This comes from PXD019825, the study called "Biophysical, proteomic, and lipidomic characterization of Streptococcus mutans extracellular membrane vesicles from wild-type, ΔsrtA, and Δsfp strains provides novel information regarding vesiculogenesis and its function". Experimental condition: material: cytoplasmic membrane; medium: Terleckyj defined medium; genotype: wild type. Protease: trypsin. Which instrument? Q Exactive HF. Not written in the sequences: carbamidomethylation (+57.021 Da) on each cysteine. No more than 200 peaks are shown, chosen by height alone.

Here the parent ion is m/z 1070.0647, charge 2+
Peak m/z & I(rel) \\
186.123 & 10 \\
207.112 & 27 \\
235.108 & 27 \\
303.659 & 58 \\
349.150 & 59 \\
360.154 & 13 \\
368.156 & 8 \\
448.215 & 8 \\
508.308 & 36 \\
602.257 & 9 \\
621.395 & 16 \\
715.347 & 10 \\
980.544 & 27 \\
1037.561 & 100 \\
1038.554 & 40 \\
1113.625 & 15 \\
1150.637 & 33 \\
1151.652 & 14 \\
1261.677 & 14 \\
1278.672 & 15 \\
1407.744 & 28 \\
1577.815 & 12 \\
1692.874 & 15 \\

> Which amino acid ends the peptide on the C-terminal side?
K (lysine).

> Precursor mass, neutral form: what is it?
(m/z − 1.00728) × 2 = 2138.115 Da.

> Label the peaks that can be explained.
[(1037.561, "y9"), (349.150, "b3"), (508.308, "y4"), (1150.637, "y10"), (1407.744, "y12"), (207.112, "a2"), (235.108, "b2"), (980.544, "y8"), (621.395, "y5"), (1261.677, "y11-NH3"), (360.154, "int(PFD)"), (715.347, "b7-NH3"), (602.257, "b6-NH3"), (448.215, "b4")]

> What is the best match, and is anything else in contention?
AYNVNGLEQIGPFDITFIK
ID confidence: 99%
Alternatives: nothing close

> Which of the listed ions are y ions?
y4, y5, y8, y9, y10 and y12.

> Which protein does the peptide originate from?
MBL fold metallo-hydrolase (IGS65_006335, A0AAX1K0V8), residues 114 to 132.

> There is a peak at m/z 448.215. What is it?
The ion b4 gives the peak at m/z 448.215; it corresponds to the first 4 residues (AYNV), charge 1+.